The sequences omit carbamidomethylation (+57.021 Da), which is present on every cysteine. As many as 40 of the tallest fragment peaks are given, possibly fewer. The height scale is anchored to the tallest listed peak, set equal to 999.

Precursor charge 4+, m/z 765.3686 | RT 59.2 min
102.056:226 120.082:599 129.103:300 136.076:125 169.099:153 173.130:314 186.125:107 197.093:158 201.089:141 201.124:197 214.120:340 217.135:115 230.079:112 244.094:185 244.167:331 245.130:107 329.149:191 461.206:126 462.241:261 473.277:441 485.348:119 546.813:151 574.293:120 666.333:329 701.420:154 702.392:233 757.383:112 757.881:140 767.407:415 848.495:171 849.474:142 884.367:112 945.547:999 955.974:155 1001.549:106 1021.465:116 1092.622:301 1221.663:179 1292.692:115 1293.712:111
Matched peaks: y8 at 945.547 | Imm-F at 120.082 | y8(2+) at 473.277 | b2 at 214.120 | y2 at 244.167 | y9 at 1092.622 | y1-H2O at 129.103 | int(PFTDLK) at 702.392 | Imm-E at 102.056 | b3 at 329.149 | int(EN) at 244.094 | y10 at 1221.663 | y7 at 848.495 | b2-NH3 at 197.093 | y6 at 701.420 | y9(2+) at 546.813 | int(AE) at 201.089 | int(PFTD) at 461.206 | Imm-Y at 136.076 | int(PFTDL) at 574.293 | y4 at 485.348 | b9 at 1021.465 | y11 at 1292.692 | int(FP-CO) at 217.135 | int(ND) at 230.079 | a2 at 186.125 | int(FP) at 245.130
Rank 1: VNDSGYKQEQSSAENEAEFPFTDLKPK (confidence 90%)
Modified residues: none; Bond coverage: 11 of 26

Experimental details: The sample was prepared from Homo sapiens. Peptides were generated by digestion with trypsin. Tandem mass spectra were obtained by HCD.